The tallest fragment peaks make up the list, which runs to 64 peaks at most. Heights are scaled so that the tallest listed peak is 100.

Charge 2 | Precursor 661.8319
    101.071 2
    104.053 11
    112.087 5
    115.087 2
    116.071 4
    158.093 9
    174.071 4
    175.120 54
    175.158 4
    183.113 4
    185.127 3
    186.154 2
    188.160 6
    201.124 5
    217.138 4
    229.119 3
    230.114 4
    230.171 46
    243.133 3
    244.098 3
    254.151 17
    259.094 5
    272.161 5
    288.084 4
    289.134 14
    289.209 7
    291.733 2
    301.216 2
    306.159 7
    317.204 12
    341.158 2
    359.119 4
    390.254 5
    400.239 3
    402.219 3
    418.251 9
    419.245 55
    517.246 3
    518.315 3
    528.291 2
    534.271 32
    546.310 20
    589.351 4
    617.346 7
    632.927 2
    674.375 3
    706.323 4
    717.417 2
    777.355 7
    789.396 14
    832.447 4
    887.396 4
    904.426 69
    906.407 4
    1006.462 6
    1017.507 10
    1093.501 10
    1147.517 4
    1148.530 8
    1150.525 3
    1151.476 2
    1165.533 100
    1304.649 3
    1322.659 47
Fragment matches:
| m/z | ion |
|---|---|
| 175.12 | y1 |
| 306.16 | y2 |
| 419.25 | y3 |
| 534.27 | y4 |
| 706.32 | y6 |
| 777.36 | y7 |
| 1006.46 | y9 |
| 317.20 | b1 |
| 418.25 | b2 |
| 546.31 | b3 |
| 617.35 | b4 |
| 674.38 | b5 |
| 789.40 | b6 |
| 904.43 | b7 |
| 1017.51 | b8 |
| 158.09 | y1-NH3 |
| 289.13 | y2-NH3 |
| 402.22 | y3-NH3 |
| 517.25 | y4-NH3 |
| 400.24 | b2-H2O |
| 887.40 | b7-NH3 |
| 289.21 | a1 |
| 390.25 | a2 |
| 518.32 | a3 |
| 589.35 | a4 |
| 1322.66 | precursor |
| 201.12 | int DL-CO |
| 229.12 | int DL |
| 230.11 | int TQ |
| 288.08 | int GDD |
| 359.12 | int AGDD |
| 101.07 | imm. Q |
| 104.05 | imm. M |
| 112.09 | imm. R-NH3 |
| 230.17 | tag ion |
Interpretation: [TMT6plex]-STQAGDDLMR, 99%
Formula: C50[13C]4H92N15[15N]O20S | Precursor error: -0.5 ppm | Explained intensity: 70% | Cleavages seen: 9 of 9 | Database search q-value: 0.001 | Source protein: Growth arrest-specific protein 7 (Gas7, Q60780) | Residues: 321-330 | Observed mass: 1321.649 Da | Residues the ladder does not order: none

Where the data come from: Organism(s): Mus musculus. Digestion of the proteins employed trypsin. Recorded on LTQ Orbitrap Velos. Note that fragments of known charge are reported as if singly charged.